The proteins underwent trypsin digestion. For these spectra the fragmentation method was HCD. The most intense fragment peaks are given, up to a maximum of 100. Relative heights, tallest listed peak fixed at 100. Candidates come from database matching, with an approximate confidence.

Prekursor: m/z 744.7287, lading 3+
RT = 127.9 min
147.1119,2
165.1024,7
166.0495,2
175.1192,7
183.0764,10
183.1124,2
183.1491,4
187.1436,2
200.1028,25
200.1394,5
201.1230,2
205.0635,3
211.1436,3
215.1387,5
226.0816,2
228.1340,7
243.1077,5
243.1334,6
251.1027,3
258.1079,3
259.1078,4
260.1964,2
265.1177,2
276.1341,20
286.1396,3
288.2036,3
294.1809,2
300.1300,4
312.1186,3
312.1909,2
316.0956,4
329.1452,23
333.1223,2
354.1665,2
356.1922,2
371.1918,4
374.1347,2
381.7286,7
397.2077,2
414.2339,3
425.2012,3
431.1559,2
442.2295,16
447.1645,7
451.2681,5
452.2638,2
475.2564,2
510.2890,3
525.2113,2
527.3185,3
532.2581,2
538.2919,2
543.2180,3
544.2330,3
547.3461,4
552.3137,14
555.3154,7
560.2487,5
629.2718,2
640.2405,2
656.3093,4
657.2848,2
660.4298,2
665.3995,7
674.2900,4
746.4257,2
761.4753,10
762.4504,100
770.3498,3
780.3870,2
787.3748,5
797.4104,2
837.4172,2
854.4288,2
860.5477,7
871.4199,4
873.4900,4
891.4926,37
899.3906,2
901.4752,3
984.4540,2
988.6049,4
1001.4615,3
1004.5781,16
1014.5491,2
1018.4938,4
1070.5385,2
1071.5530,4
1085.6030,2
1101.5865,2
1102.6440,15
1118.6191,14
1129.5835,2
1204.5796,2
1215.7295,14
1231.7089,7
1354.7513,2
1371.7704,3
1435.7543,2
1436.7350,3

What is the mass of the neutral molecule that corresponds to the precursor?
2231.164 Da, which is the difference m/z − 1.00728 multiplied by 3.

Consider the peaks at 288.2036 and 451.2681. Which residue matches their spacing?
Delta = 163.0645; match: tyrosine (Y) (residue mass 163.0633).

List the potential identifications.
{"AQELINQGM(ox)LNIEPLTYIR": "99%"}

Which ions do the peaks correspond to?
762.4504,y6
891.4926,y7
200.1028,b2
329.1452,b3
442.2295,b4
1004.5781,y8
1118.6191,y9
552.3137,y4
183.0764,b2-NH3
381.7286,y6 2+
175.1192,y1
447.1645,internal NQGM(ox)
555.3154,b5
228.1340,internal IN
665.3995,y5
1231.7089,y10
243.1334,internal EL
451.2681,y3
200.1394,internal IN-CO
215.1387,internal LT
243.1077,internal NQ
873.4900,y7-H2O
183.1491,internal PL-CO
371.1918,internal QEL
300.1300,internal NQG
425.2012,b4-NH3
258.1079,internal QE
1371.7704,y12-CH4SO
1001.4615,b9
288.2036,y2
414.2339,a4
205.0635,internal GM(ox)
527.3185,a5
312.1186,b3-NH3
211.1436,internal PL
984.4540,b9-NH3
294.1809,internal PLT-H2O
797.4104,b7
780.3870,b7-NH3
265.1177,internal TY
837.4172,b8-NH3
1435.7543,y12
475.2564,internal PLTY
854.4288,b8
356.1922,internal INQ
1101.5865,y9-NH3
538.2919,b5-NH3
187.1436,internal LT-CO
312.1909,internal PLT
333.1223,internal QGM(ox)

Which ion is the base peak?
The peak at m/z 762.4504 comes from y6, that is, the last 6 residues (PLTYIR), charge 1+.

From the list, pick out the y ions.
y1, y2, y3, y4, y5, y6, y7, y8, y9, y10 and y12.

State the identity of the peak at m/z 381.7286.
Peak m/z 381.7286 -> y6 2+: the last 6 residues (PLTYIR), charge 2+.

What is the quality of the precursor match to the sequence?
The calculated value is m/z 744.7279, and the resulting error is +1.0 ppm.